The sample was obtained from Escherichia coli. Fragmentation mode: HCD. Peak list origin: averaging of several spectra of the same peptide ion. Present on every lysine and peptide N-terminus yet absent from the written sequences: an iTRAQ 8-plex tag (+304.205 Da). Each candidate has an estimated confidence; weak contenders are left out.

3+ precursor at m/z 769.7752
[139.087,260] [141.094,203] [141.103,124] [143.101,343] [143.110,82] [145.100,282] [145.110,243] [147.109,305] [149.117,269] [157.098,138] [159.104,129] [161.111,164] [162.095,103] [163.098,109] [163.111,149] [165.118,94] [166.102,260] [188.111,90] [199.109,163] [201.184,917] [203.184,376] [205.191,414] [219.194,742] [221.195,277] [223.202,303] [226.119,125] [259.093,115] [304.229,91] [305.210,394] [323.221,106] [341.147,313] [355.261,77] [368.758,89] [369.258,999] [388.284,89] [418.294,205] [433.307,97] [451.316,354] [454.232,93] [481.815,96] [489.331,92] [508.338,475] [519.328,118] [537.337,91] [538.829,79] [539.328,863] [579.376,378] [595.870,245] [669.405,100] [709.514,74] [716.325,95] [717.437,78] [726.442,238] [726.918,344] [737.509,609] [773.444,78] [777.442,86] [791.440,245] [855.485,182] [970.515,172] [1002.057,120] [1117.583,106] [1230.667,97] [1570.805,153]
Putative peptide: KPQDLFDEFAGK
Assignment confidence: confident
Mods: only the fixed ones; Bond coverage: 10 of 11; Protein's organism: Escherichia coli
Ion assignments: 305.21 is whole tag, 341.15 is PQD internal, 369.26 is b1^2+, 433.31 is y1-H2O, 451.32 is y1, 454.23 is PQDL internal, 481.82 is b3^2+, 508.34 is y2, 539.33 is b4^2+, 579.38 is y3, 595.87 is b5^2+, 669.41 is b6^2+, 709.51 is a1, 716.33 is PQDLFD internal, 726.44 is y4, 726.92 is b7^2+, 737.51 is b1, 791.44 is b8^2+, 855.49 is y5, 970.52 is y6, 1117.58 is y7, 1230.67 is y8, 1570.81 is y11